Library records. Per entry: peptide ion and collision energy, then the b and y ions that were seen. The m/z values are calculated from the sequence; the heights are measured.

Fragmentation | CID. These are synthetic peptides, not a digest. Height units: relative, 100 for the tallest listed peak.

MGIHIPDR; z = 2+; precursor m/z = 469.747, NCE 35
moz 175.119 | int 22 | ion y1
moz 189.069 | int 6 | ion b2
moz 250.645 | int 14 | ion y4^2
moz 290.146 | int 2 | ion y2
moz 302.153 | int 5 | ion b3
moz 319.174 | int 84 | ion y5^2
moz 375.716 | int 17 | ion y6^2
moz 387.199 | int 100 | ion y3
moz 404.227 | int 24 | ion y7^2
moz 439.212 | int 31 | ion b4
moz 500.283 | int 54 | ion y4
moz 552.296 | int 57 | ion b5
moz 637.342 | int 40 | ion y5
moz 750.426 | int 2 | ion y6
moz 764.376 | int 19 | ion b7
moz 807.447 | int 7 | ion y7

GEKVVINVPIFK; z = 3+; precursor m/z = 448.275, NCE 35
moz 147.113 | int 2 | ion y1
moz 187.071 | int 3 | ion b2
moz 252.663 | int 23 | ion y4^2
moz 257.155 | int 1 | ion b5^2
moz 294.181 | int 2 | ion y2
moz 302.197 | int 3 | ion y5^2
moz 313.697 | int 14 | ion b6^2
moz 315.166 | int 3 | ion b3
moz 359.218 | int 11 | ion y6^2
moz 370.719 | int 17 | ion b7^2
moz 407.265 | int 15 | ion y3
moz 414.235 | int 3 | ion b4
moz 415.760 | int 8 | ion y7^2
moz 420.253 | int 39 | ion b8^2
moz 468.779 | int 2 | ion b9^2
moz 504.318 | int 100 | ion y4
moz 513.303 | int 25 | ion b5
moz 514.829 | int 4 | ion y9^2
moz 525.321 | int 3 | ion b10^2
moz 578.876 | int 21 | ion y10^2
moz 598.856 | int 2 | ion b11^2
moz 603.386 | int 12 | ion y5
moz 626.387 | int 10 | ion b6
moz 643.398 | int 2 | ion y11^2
moz 717.429 | int 27 | ion y6
moz 740.430 | int 19 | ion b7
moz 839.499 | int 8 | ion b8

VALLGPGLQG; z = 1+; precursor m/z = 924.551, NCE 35
moz 397.281 | int 1 | ion b4
moz 454.302 | int 4 | ion b5
moz 471.256 | int 69 | ion y5
moz 528.278 | int 98 | ion y6
moz 551.355 | int 4 | ion b6
moz 608.377 | int 14 | ion b7
moz 641.362 | int 44 | ion y7
moz 721.461 | int 82 | ion b8
moz 754.446 | int 34 | ion y8
moz 825.483 | int 3 | ion y9
moz 849.519 | int 100 | ion b9

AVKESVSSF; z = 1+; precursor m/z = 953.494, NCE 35
moz 299.208 | int 2 | ion b3
moz 340.150 | int 2 | ion y3
moz 428.250 | int 28 | ion b4
moz 515.282 | int 17 | ion b5
moz 526.251 | int 2 | ion y5
moz 614.351 | int 100 | ion b6
moz 655.293 | int 11 | ion y6
moz 701.383 | int 46 | ion b7
moz 783.388 | int 71 | ion y7
moz 788.415 | int 72 | ion b8
moz 882.457 | int 3 | ion y8

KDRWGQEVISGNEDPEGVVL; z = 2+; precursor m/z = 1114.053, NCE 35
moz 400.230 | int 1 | ion b3
moz 586.310 | int 1 | ion b4
moz 613.356 | int 39 | ion y6
moz 643.331 | int 1 | ion b5
moz 728.383 | int 2 | ion y7
moz 750.365 | int 1 | ion b13^2
moz 771.390 | int 4 | ion b6
moz 807.879 | int 9 | ion b14^2
moz 856.405 | int 2 | ion b15^2
moz 857.425 | int 2 | ion y8
moz 900.432 | int 8 | ion b7
moz 920.927 | int 16 | ion b16^2
moz 949.437 | int 8 | ion b17^2
moz 971.468 | int 3 | ion y9
moz 992.492 | int 7 | ion y18^2
moz 998.972 | int 44 | ion b18^2
moz 999.501 | int 37 | ion b8
moz 1028.490 | int 3 | ion y10
moz 1048.506 | int 76 | ion b19^2
moz 1050.006 | int 7 | ion y19^2
moz 1199.617 | int 5 | ion b10
moz 1228.606 | int 4 | ion y12
moz 1256.638 | int 3 | ion b11
moz 1327.674 | int 1 | ion y13
moz 1370.681 | int 4 | ion b12
moz 1499.724 | int 9 | ion b13
moz 1614.751 | int 100 | ion b14
moz 1983.977 | int 1 | ion y18

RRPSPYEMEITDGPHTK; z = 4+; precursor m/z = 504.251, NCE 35
moz 248.160 | int 3 | ion y2
moz 270.150 | int 11 | ion y5^2
moz 327.664 | int 2 | ion y6^2
moz 378.188 | int 9 | ion y7^2
moz 379.209 | int 2 | ion b6^2
moz 382.850 | int 2 | ion b9^3
moz 385.219 | int 1 | ion y3
moz 420.545 | int 3 | ion b10^3
moz 434.730 | int 6 | ion y8^2
moz 443.730 | int 16 | ion b7^2
moz 454.227 | int 19 | ion b11^3
moz 482.272 | int 6 | ion y4
moz 492.570 | int 7 | ion b12^3
moz 499.251 | int 1 | ion y9^2
moz 509.250 | int 7 | ion b8^2
moz 539.294 | int 10 | ion y5
moz 564.771 | int 2 | ion y10^2
moz 573.772 | int 100 | ion b9^2
moz 589.614 | int 8 | ion b15^3
moz 623.297 | int 6 | ion b16^3
moz 629.293 | int 4 | ion y11^2
moz 630.314 | int 36 | ion b10^2
moz 654.321 | int 17 | ion y6
moz 680.838 | int 3 | ion b11^2
moz 738.351 | int 20 | ion b12^2
moz 755.368 | int 21 | ion y7
moz 757.410 | int 2 | ion b6
moz 868.452 | int 3 | ion y8

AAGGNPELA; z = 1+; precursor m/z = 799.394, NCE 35
moz 371.167 | int 5 | ion b5
moz 429.234 | int 44 | ion y4
moz 468.220 | int 2 | ion b6
moz 543.277 | int 4 | ion y5
moz 597.263 | int 14 | ion b7
moz 657.320 | int 15 | ion y7
moz 710.347 | int 100 | ion b8

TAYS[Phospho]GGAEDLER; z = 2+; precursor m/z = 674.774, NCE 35
moz 304.162 | int 13 | ion y2
moz 336.155 | int 9 | ion b3
moz 366.680 | int 2 | ion y6^2
moz 417.246 | int 21 | ion y3
moz 423.701 | int 2 | ion y8^2
moz 503.154 | int 7 | ion b4
moz 507.200 | int 2 | ion y9^2
moz 532.273 | int 38 | ion y4
moz 560.175 | int 8 | ion b5
moz 588.732 | int 100 | ion y10^2
moz 617.197 | int 58 | ion b6
moz 624.251 | int 12 | ion y11^2
moz 661.315 | int 31 | ion y5
moz 732.352 | int 15 | ion y6
moz 789.374 | int 24 | ion y7
moz 817.276 | int 5 | ion b8
moz 846.395 | int 34 | ion y8
moz 932.303 | int 12 | ion b9
moz 1013.394 | int 29 | ion y9
moz 1045.387 | int 3 | ion b10
moz 1174.430 | int 8 | ion b11
moz 1176.457 | int 11 | ion y10

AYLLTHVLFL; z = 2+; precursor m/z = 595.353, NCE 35
moz 235.108 | int 3 | ion b2
moz 279.170 | int 43 | ion y2
moz 348.192 | int 5 | ion b3
moz 392.254 | int 2 | ion y3
moz 456.271 | int 5 | ion b8^2
moz 461.276 | int 2 | ion b4
moz 478.302 | int 3 | ion y8^2
moz 491.323 | int 3 | ion y4
moz 529.805 | int 64 | ion b9^2
moz 562.324 | int 1 | ion b5
moz 628.382 | int 2 | ion y5
moz 699.382 | int 4 | ion b6
moz 729.429 | int 7 | ion y6
moz 798.451 | int 8 | ion b7
moz 842.513 | int 9 | ion y7
moz 911.535 | int 100 | ion b8
moz 955.598 | int 9 | ion y8
moz 1058.603 | int 29 | ion b9